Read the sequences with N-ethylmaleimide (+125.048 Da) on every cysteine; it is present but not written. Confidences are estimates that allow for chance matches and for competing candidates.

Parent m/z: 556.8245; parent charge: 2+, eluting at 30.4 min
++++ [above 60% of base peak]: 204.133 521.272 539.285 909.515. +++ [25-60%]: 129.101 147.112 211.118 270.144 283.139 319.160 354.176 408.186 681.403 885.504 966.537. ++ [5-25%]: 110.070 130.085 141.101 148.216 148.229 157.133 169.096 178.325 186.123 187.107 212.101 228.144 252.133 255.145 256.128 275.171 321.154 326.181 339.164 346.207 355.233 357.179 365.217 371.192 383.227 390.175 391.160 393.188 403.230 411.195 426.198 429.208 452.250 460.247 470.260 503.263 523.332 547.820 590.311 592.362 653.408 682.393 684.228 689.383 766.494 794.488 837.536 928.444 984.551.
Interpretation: ARPVVSALDGK, probability 0.99
Chemical formula: C48H85N15O15
Theoretical neutral mass: 1111.6350 Da
Precursor error: -0.5 ppm
Matched intensity: 46%
Bonds covered: 7 of 10
Observed mass: 1111.634 Da
Marked peaks: 147.112 -> y(1) | 204.133 -> y(2) | 319.160 -> y(3) | 590.311 -> y(6) | 689.383 -> y(7) | 885.504 -> y(9) | 228.144 -> b(2) | 523.332 -> b(5) | 681.403 -> b(7) | 794.488 -> b(8) | 909.515 -> b(9) | 966.537 -> b(10) | 129.101 -> y(1)-H2O | 130.085 -> y(1)-NH3 | 186.123 -> y(2)-H2O | 187.107 -> y(2)-NH3 | 211.118 -> b(2)-NH3 | 592.362 -> b(6)-H2O | 653.408 -> a(7) | 766.494 -> a(8) | 547.820 -> precursor-H2O^2+ | 357.179 -> internal ALDG | 383.227 -> internal PVVS

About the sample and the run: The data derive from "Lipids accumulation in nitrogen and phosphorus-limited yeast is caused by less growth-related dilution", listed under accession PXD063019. Species in the dataset: Yarrowia lipolytica and Rhodotorula toruloides. Sample details: strain: IFO0880; material: cells; method: label-free data-dependent acquisition, Orbitrap Fusion Lumos. Proteins were proteolysed with trypsin. Fragmentation = HCD.